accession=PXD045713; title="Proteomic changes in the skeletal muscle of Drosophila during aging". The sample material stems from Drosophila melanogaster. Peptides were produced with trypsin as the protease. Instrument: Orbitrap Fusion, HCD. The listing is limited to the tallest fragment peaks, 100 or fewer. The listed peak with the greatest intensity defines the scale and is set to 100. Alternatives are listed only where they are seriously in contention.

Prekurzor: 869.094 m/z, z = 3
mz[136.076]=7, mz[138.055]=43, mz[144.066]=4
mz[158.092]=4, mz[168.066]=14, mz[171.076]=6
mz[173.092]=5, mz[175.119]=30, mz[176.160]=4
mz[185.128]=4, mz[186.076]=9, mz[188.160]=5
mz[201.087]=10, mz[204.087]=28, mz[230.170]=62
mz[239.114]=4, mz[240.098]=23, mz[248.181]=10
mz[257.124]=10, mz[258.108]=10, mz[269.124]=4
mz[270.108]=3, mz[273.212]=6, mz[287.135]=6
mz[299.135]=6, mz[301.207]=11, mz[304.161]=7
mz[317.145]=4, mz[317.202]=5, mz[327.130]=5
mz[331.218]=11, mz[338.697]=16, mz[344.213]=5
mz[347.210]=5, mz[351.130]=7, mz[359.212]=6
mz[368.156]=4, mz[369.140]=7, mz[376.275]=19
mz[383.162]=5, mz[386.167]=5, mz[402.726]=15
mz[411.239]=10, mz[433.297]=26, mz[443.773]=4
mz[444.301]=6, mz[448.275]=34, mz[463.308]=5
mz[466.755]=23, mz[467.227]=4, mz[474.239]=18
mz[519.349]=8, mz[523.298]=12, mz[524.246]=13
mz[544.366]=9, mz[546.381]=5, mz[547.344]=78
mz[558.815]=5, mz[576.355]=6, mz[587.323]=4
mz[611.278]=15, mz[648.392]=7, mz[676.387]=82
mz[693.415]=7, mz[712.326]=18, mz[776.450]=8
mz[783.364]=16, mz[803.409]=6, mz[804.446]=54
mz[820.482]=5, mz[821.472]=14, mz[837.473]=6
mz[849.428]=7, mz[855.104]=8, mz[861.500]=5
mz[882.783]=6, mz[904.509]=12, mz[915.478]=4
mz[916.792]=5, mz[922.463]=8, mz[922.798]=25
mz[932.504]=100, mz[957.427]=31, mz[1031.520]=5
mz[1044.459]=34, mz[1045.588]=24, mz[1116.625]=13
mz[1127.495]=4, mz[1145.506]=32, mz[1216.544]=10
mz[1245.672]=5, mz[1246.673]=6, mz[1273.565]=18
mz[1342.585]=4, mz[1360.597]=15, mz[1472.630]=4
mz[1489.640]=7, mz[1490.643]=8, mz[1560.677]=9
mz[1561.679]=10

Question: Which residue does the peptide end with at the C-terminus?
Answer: Arginine, R.

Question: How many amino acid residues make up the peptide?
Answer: 23 residues.

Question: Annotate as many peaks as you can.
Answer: immonium Y (136.08), y1-NH3 (158.09), internal AT (173.09), y1 (175.12), internal IA (185.13), internal AE (201.09), cleaved tag (230.17), internal EQ-H2O (240.10), internal QQ (257.12), internal EQ (258.11), a1 (273.21), y2-NH3 (287.14), b1 (301.21), y2 (304.16), internal SGAT (317.15), internal EQQ-H2O (368.16), internal EQQ (386.17), b2 (448.28), y3 (467.23), a3 (519.35), y4 (524.25), b3 (547.34), y5 (611.28), a4 (648.39), b4 (676.39), y6 (712.33), a5 (776.45), y7 (783.36), b5 (804.45), a6 (904.51), b6-NH3 (915.48), b6 (932.50), y9 (957.43), y10 (1044.46), b7 (1045.59), b8 (1116.63), y11-H2O (1127.50), y11 (1145.51), y12 (1216.54), b9 (1245.67), b9 13C (1246.67), y13 (1273.57), y14-H2O (1342.59), y14 (1360.60), y15 (1489.64), y15 13C (1490.64), y16 (1560.68), y16 13C (1561.68)

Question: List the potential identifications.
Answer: (tmt)-AFVEQQIAESGATSSSATSGYER (almost certain)